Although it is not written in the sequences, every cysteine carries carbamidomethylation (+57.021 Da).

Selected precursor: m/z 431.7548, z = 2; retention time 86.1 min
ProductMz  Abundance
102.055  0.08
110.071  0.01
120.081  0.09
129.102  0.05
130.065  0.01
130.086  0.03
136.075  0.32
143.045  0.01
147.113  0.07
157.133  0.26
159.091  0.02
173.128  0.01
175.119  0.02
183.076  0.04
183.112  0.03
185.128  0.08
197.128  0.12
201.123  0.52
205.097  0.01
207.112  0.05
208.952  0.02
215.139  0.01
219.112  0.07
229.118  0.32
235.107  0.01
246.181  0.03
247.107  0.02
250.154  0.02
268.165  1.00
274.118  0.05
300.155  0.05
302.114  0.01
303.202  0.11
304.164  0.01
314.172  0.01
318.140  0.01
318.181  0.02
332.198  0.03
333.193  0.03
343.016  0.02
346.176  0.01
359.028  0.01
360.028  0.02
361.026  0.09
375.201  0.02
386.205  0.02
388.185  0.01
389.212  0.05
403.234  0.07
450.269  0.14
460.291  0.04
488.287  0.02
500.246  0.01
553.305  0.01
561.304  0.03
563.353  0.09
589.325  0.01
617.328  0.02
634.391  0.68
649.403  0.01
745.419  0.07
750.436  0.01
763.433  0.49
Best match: VEALFGVK
Confidence: firm, 99%
Close rivals: none
Modified residues: none; Molecular formula: C41H67N9O11; Theoretical neutral mass: 861.4960 Da; Error: -1.1 ppm; Explained intensity: 58%; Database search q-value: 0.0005; Species: Rhizobium johnstonii; Observed mass: 861.495 Da; Residues the ladder does not order: none
Ion assignments: imm E (102.055) | imm F (120.081) | y1-H2O (129.102) | y1-NH3 (130.086) | y1 (147.113) | int AL-CO (157.133) | int AL (185.128) | a2 (201.123) | int FG (205.097) | b2 (229.118) | y2 (246.181) | b3 (300.155) | y3 (303.202) | int FGV (304.164) | int EAL (314.172) | int LFG (318.181) | int ALF (332.198) | y4 (450.269) | y5 (563.353) | b6 (617.328) | y6 (634.391) | y7-H2O (745.419) | y7 (763.433)

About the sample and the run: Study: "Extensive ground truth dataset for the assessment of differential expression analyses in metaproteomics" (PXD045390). Peptides were generated by digestion with trypsin. Which instrument and fragmentation? Orbitrap Exploris 480 and HCD.